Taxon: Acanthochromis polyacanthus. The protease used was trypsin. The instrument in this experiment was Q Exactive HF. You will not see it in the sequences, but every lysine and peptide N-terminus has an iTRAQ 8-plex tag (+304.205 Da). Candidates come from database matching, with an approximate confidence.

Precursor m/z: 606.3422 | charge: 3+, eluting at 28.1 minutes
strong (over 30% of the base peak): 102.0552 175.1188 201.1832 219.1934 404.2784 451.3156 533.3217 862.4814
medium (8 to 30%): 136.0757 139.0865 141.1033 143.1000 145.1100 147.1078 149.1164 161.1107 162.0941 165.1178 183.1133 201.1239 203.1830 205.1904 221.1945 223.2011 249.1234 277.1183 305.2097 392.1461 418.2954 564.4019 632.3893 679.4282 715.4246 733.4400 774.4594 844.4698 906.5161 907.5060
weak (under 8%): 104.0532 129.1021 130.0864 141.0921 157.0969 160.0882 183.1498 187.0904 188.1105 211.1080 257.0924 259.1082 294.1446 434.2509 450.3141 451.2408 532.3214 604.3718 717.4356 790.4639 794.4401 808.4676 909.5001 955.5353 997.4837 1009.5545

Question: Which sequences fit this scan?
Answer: VEVTEFEDIK [99%]

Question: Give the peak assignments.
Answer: 102.06 [imm. E], 305.21 [tag ion], 392.15 [int. FED], 404.28 [b1], 451.32 [y1], 533.32 [b2], 564.40 [y2], 632.39 [b3], 679.43 [y3], 715.42 [b4-H2O], 733.44 [b4], 790.46 [y4-H2O], 808.47 [y4], 844.47 [b5-H2O], 862.48 [b5], 955.54 [y5], 1009.55 [b6]

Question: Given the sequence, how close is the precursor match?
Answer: Calculated m/z: 606.3433; error: -1.8 ppm.

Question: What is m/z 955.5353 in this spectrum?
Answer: The ion y5 accounts for m/z 955.5353: the last 5 residues (FEDIK), charge 1+.

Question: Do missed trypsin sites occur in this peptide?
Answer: Zero.